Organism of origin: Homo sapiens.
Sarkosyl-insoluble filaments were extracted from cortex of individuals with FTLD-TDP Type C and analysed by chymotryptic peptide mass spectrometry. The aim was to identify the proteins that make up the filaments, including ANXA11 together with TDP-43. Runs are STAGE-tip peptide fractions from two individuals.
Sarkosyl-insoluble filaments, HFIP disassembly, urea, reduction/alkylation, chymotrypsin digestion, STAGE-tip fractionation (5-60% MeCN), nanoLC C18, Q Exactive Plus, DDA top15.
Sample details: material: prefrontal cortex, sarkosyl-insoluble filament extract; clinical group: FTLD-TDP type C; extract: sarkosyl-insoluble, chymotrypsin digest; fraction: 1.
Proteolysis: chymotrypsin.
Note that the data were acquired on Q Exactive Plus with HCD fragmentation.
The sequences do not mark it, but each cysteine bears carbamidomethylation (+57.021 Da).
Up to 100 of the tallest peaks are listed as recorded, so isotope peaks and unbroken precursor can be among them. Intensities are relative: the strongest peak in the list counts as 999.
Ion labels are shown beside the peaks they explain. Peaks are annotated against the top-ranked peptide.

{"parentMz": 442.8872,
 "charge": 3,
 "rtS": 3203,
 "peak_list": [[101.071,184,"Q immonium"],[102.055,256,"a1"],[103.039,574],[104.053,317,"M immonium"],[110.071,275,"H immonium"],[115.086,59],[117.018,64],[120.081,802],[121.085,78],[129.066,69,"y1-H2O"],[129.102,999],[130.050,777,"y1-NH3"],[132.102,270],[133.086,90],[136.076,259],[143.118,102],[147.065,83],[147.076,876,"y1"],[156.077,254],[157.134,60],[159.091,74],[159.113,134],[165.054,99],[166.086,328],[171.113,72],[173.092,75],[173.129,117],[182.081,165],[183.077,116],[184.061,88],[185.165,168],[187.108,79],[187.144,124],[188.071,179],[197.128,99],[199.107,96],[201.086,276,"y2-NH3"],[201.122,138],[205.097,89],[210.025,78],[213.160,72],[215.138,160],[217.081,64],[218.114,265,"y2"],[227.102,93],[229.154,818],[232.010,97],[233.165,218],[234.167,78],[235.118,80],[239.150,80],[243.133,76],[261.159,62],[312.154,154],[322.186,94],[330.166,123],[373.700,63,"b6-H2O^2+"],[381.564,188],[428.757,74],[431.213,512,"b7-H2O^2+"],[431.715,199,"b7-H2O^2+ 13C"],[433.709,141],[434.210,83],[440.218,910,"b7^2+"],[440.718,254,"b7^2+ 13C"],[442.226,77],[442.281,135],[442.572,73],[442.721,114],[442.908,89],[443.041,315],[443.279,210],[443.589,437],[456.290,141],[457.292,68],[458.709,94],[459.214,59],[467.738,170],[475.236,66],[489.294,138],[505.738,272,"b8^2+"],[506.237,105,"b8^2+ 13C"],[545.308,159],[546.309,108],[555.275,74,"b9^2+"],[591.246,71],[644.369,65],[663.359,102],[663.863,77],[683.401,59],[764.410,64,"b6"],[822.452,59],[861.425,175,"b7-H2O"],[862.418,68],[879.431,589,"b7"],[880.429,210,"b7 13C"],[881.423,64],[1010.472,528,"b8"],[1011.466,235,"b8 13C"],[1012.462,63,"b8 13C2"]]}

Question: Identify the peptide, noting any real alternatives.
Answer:
1) EHRLIDDMVAQ: high, 98%

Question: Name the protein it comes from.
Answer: Isocitrate dehydrogenase [NADP], mitochondrial (IDH2, P48735), residues 286 to 296; the same sequence is also encoded elsewhere (other genes: 1).

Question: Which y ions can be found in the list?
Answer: y1 and y2.

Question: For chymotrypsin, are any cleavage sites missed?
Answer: Missed cleavages: 1; C-terminal to L4.

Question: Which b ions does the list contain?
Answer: b6, b7, b8 and b9.